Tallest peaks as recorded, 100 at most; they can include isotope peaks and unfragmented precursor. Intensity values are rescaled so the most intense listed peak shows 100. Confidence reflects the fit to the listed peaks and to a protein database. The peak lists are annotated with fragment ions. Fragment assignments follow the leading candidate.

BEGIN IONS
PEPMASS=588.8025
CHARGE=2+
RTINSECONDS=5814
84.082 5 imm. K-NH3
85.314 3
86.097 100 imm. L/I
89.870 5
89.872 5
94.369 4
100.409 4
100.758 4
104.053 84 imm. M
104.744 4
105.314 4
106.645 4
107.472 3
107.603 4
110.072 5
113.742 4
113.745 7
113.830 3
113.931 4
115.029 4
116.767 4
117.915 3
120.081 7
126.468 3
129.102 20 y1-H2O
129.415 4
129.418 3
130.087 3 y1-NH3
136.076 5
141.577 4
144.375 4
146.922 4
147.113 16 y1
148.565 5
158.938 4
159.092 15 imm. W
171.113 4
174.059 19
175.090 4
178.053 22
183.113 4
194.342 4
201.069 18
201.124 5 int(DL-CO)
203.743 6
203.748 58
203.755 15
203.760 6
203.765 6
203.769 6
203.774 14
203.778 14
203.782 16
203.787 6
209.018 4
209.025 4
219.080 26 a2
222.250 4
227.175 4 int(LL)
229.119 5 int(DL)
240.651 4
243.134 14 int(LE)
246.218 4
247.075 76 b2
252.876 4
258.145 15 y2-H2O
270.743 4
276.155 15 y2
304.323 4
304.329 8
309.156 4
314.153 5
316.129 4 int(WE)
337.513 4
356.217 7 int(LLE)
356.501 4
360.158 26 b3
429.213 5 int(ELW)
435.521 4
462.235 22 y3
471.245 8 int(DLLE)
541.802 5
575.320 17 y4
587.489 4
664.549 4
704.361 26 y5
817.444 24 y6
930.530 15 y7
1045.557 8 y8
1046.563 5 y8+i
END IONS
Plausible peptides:
#1 MDLLELWEK [99%]
PTMs: none; Calculated monoisotopic mass: 1175.5896 Da; Intensity explained: 58%; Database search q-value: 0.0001; Order taken from the database: none

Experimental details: Digestion enzyme: trypsin. Tandem mass spectra were obtained on Q Exactive.